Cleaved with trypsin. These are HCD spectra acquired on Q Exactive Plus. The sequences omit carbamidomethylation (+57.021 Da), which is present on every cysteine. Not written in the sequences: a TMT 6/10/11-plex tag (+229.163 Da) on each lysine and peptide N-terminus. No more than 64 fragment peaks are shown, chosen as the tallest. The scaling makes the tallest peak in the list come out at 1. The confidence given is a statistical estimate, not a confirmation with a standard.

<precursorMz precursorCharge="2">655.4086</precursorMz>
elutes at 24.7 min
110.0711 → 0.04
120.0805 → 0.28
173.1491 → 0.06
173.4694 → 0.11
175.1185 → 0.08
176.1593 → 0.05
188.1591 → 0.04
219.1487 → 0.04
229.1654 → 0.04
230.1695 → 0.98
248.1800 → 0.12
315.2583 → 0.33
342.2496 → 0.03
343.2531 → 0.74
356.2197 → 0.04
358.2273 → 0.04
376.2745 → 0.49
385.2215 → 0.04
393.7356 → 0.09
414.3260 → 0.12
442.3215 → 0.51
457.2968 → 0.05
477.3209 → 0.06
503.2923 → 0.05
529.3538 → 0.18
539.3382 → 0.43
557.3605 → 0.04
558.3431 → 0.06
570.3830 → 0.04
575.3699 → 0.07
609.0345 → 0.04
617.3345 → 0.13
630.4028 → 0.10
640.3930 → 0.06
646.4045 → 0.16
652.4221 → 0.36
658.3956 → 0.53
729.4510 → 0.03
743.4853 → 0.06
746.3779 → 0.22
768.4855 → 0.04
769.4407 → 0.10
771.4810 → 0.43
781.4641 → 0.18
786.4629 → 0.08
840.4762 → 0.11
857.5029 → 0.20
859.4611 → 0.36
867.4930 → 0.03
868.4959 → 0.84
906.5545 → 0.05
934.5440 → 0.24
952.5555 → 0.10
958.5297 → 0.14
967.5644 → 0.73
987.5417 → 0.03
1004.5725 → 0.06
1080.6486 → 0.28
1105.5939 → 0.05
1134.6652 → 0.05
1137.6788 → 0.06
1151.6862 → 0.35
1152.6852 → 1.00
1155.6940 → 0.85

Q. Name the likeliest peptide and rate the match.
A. LVSELYK
Certainty: 0.99

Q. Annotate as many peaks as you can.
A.
| m/z | ion |
|---|---|
| 376.27 | y1 |
| 539.34 | y2 |
| 652.42 | y3 |
| 781.46 | y4 |
| 868.50 | y5 |
| 967.56 | y6 |
| 343.25 | b1 |
| 442.32 | b2 |
| 529.35 | b3 |
| 658.40 | b4 |
| 771.48 | b5 |
| 934.54 | b6 |
| 315.26 | a1 |
| 414.33 | a2 |
| 630.40 | a4 |
| 743.49 | a5 |
| 646.40 | p-H2O 2+ |
| 230.17 | whole tag |